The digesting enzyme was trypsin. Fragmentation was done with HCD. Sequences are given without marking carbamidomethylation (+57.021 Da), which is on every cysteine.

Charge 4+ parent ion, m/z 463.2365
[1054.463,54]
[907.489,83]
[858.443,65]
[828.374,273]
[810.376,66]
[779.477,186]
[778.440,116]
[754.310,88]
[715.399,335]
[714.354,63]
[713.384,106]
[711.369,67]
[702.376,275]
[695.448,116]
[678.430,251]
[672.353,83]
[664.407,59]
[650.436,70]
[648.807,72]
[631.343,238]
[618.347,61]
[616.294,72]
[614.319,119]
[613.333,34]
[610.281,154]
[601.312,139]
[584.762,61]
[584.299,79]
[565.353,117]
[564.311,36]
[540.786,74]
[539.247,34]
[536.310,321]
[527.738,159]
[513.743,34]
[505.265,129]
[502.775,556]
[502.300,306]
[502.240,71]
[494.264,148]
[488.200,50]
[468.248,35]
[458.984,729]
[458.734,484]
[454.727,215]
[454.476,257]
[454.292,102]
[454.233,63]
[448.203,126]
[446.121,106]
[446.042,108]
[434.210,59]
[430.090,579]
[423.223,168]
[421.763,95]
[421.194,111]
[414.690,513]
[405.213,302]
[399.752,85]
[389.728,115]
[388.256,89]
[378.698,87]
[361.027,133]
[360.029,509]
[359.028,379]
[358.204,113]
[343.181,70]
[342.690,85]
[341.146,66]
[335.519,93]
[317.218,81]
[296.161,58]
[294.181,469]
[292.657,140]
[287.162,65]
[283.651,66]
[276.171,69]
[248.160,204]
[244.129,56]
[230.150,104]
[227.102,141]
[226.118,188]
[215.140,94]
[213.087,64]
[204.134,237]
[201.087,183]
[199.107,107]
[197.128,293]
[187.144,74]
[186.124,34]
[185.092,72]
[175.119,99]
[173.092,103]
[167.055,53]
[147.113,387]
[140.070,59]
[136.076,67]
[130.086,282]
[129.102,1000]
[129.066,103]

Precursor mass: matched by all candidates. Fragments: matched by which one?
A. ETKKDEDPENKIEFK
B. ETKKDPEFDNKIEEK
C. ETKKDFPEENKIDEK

The answer is ETKKDEDPENKIEFK, option A. The b and y ions that match come to 11 for A, 1 for B and 1 for C.

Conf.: 99%
Fragment assignments: {"129.102": "y_1-H2O", "458.984": "prec-NH3⁴⁺", "502.775": "y_8²⁺", "414.690": "b_7-H2O²⁺", "458.734": "prec-H2O⁴⁺", "294.181": "y_2", "147.113": "y_1", "536.310": "y_4", "405.213": "y_3-H2O", "130.086": "y_1-NH3", "828.374": "b_7-H2O", "423.223": "y_3", "527.738": "b_9-H2O²⁺", "494.264": "y_8-NH3²⁺", "292.657": "b_5-H2O²⁺", "778.440": "y_6", "389.728": "y_6²⁺", "335.519": "y_8³⁺", "907.489": "y_7", "584.299": "b_5-H2O", "648.807": "b_11-H2O²⁺", "616.294": "y_10-NH3²⁺", "276.171": "y_2-H2O", "711.369": "internal PENKIE", "341.146": "internal PEN", "213.087": "b_2-H2O", "714.354": "b_12²⁺", "584.762": "b_10-H2O²⁺", "664.407": "y_5", "1054.463": "b_9-H2O", "488.200": "internal KDED"}